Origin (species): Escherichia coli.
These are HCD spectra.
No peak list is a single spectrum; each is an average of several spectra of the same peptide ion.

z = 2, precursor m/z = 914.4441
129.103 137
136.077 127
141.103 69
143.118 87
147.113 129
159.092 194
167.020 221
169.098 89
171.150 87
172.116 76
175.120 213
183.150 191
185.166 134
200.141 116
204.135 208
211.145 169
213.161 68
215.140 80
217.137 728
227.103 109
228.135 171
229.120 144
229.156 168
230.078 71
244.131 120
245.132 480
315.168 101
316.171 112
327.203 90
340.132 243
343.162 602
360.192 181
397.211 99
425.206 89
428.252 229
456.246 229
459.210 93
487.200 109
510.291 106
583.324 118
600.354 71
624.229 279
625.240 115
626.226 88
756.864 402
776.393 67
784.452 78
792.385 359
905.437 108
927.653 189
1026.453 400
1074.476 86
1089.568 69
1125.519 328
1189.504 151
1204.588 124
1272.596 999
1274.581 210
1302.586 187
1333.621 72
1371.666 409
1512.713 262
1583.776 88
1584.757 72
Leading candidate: MIAPILDEIADEYQGK plus a sodium ion in place of a proton (+21.982 Da), site not determined
Conf.: 0.99
From protein: Thioredoxin 1 (trxA, P0AA25) | Location: 38-53
Labelled peaks: 129.10 [y1-H2O], 136.08 [imm Y], 147.11 [y1], 204.14 [y2], 217.14 [a2], 245.13 [b2], 315.17 [y3-NH3], 316.17 [b3], 756.86 [y13 2+], 792.39 [y14 2+], 905.44 [b8], 1074.48 [y9], 1089.57 [b10], 1189.50 [y10], 1204.59 [b11], 1302.59 [y11], 1333.62 [b12], 1512.71 [y13], 1583.78 [y14], 1584.76 [y14 isotope]